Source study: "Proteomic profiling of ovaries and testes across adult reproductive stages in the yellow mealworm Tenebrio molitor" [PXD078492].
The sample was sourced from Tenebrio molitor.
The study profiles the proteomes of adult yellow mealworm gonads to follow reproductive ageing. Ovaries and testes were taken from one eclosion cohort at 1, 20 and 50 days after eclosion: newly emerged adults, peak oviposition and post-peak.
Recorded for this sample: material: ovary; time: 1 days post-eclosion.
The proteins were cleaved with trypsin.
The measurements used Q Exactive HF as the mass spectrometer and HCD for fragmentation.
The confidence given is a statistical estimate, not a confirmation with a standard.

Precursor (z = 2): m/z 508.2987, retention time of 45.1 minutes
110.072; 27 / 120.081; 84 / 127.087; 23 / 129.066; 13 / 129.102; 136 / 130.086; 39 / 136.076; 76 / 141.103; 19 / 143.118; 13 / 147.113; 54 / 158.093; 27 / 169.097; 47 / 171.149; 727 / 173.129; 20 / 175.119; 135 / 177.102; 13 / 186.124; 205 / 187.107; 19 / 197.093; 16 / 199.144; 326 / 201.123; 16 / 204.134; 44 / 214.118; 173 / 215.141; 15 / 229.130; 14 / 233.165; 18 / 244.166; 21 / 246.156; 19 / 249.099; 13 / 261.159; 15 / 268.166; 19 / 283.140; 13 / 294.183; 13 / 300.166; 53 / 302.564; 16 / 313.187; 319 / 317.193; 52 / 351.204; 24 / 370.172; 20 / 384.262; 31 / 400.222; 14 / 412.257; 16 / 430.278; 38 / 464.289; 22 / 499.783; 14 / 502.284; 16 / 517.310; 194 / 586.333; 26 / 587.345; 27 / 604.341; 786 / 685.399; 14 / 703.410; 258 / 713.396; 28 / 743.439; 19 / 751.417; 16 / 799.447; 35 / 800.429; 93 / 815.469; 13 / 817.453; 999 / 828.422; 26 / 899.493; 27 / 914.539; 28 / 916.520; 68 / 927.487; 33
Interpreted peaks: {"175.119": "y1 +R", "246.156": "y2 +A", "317.193": "y3 +A", "430.278": "y4 +L", "517.310": "y5 +S", "604.341": "y6 +S", "703.410": "y7 +V", "817.453": "y8 +N", "916.520": "y9 +V", "199.144": "b2 +VV", "313.187": "b3 +N", "412.257": "b4 +V", "158.093": "y1-NH3", "229.130": "y2-NH3", "300.166": "y3-NH3", "586.333": "y6-H2O", "685.399": "y7-H2O", "799.447": "y8-H2O", "800.429": "y8-NH3", "400.222": "y8-H2O(2+)", "899.493": "y9-NH3", "171.149": "a2", "384.262": "a4", "499.783": "precursor-NH3(2+)", "169.097": "internal VS-H2O", "173.129": "internal SL-CO", "186.124": "internal VN-CO", "187.107": "internal VS", "201.123": "internal SL", "214.118": "internal VN"}
Peptide: VVNVSSLAAR
ID confidence: 99%
Calculated monoisotopic mass: 1014.5822 Da
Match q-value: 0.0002
Protein match: Uncharacterized protein (GEV33_008517, A0A8J6HH50)
Location: 520-529
Observed mass: 1014.583 Da
Residues the ladder does not order: none